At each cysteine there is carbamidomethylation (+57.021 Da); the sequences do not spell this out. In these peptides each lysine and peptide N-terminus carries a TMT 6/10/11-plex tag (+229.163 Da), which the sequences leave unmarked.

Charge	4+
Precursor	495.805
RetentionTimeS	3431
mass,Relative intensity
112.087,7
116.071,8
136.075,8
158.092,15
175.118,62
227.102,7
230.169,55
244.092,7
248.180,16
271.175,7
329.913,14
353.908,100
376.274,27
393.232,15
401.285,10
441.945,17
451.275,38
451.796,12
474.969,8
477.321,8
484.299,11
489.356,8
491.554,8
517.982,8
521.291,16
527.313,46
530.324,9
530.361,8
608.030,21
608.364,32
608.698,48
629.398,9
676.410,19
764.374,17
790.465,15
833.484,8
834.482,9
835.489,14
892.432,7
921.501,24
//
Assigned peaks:
ion	m/z
b3^3	353.91
y1	175.12
whole tag	230.17
b7^3	527.31
b5^3	451.28
y7	921.50
b5^2	676.41
y1-17	158.09
b7^2	790.47
b6^3	484.30
y3	401.29
y5	629.40
y4	530.32
p-17^4	491.55
imm(Y)	136.08
b3^2	530.36
y2-17	271.18
imm(R-17)	112.09
Candidates:
1) KKDYEVELLR - very strong
Monoisotopic mass: 1979.2024 Da; Bonds covered: 5 of 9; Protein: Nucleolar transcription factor 1 (Ubtf, P25976); Residues: 351-360

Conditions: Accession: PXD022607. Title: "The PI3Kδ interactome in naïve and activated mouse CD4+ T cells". Sample from Mus musculus. Sample details: material: CD4+ T cell blasts; extract: streptavidin affinity purification; mixed: p110δ-AviTag vs control pull-down, unstimulated vs TCR-stimulated. The protein sample was treated with trypsin for digestion. The mass spectrometer used was Q Exactive Plus, with HCD as the fragmentation method.